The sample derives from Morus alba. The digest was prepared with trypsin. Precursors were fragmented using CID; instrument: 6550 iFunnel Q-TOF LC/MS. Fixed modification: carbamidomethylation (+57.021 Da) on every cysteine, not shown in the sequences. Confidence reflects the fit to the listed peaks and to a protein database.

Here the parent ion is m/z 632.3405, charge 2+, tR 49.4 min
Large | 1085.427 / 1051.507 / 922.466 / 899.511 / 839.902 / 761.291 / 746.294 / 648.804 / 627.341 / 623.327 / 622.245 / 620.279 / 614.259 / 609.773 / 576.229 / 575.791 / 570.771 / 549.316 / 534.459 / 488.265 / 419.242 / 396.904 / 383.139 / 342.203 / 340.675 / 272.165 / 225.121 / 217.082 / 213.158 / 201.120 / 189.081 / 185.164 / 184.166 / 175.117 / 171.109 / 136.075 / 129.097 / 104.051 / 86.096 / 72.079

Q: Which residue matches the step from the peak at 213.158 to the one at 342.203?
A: That is a gap of 129.045, so it matches glutamate (E) (residue mass 129.043).

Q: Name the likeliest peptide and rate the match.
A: LVESSESLMLR
Match probability: 0.90

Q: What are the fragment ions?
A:
175.117	y1
419.242	y3
922.466	y8
1051.507	y9
575.791	y10^2
213.158	b2
342.203	b3
185.164	a2
623.327	parent-H2O^2
217.082	int(ES)
72.079	imm(V)
86.096	imm(L/I)
104.051	imm(M)

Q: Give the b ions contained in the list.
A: b2 and b3.

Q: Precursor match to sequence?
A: The theoretical value, m/z 632.3343, yields a relative error of +9.8 ppm.

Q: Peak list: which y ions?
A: y1, y3, y8, y9 and y10.

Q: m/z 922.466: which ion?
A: The ion observed at m/z 922.466 is y8. It represents the last 8 residues (SSESLMLR), charge 1+.